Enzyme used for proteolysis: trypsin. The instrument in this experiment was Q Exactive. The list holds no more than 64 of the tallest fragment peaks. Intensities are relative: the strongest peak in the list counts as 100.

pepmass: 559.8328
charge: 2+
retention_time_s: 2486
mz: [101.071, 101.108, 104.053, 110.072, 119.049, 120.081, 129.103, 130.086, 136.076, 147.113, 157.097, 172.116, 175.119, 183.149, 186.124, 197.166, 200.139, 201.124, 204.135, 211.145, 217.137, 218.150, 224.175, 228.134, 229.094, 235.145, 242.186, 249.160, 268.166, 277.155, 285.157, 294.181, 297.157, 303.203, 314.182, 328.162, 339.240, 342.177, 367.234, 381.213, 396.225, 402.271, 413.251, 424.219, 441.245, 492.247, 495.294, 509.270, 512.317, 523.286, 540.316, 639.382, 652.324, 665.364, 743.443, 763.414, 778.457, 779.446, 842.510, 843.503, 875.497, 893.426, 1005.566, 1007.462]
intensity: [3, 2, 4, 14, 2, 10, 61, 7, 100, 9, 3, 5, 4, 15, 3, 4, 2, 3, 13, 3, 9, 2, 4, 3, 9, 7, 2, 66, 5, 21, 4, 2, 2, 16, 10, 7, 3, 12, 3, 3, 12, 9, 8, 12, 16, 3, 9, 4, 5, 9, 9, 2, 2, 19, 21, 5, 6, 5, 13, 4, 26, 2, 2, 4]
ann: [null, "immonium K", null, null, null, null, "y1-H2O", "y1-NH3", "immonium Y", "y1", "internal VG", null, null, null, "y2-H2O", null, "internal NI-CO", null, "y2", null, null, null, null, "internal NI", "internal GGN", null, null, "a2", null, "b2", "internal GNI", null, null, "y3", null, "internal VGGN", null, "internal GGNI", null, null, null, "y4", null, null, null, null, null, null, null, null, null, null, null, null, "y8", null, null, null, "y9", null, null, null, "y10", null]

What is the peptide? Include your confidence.
LYVGGNIVVGK - firm
Probably co-isolated: KLPIGVQSFK [z=2] - b2 242.19, y2 294.18, b3 339.24, y3 381.21, y4 509.27, y6 665.36, y8 875.50